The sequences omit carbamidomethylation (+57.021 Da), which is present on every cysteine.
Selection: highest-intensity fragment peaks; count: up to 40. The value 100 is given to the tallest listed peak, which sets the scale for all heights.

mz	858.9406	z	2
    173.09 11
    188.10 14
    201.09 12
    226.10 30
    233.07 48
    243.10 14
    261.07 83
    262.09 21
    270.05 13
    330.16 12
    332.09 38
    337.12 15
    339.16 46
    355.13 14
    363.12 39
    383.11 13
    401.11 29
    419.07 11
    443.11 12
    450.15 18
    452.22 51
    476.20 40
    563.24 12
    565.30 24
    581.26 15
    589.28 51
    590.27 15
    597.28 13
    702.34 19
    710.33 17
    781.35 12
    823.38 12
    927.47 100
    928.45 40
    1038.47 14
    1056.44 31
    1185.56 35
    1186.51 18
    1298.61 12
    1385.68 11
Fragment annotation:
233.07 a2
243.10 b2-H2O
261.07 b2
262.09 y2
332.09 b3
363.12 y3
401.11 b4-H2O
419.07 b4
476.20 y4
589.28 y5
590.27 y5 13C
702.34 y6
927.47 y8
928.45 y8 13C
1038.47 y9-H2O
1056.44 y9
1185.56 y10
1186.51 y10 13C
1298.61 y11
1385.68 y12
Sequence: MEASLEEPQILITDK (99%)
Theoretical neutral mass: 1715.8652 Da
Error: +0.9 ppm
Share of listed intensity explained: 65%
Cleavages seen: 11 of 14
From protein: Chaperonin GroEL 2 (groEL2, Q10WQ4)
Position in protein: 210-224
Taxon: Trichodesmium erythraeum
Observed mass: 1715.867 Da

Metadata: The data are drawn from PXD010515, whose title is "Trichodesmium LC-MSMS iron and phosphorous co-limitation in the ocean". Sample origin: Trichodesmium erythraeum IMS101. Sample conditions: strain: IMS101. enzyme=trypsin. The mass spectrometer used for acquisition was Orbitrap Fusion. Fragment m/z values are accurate only to about 0.5.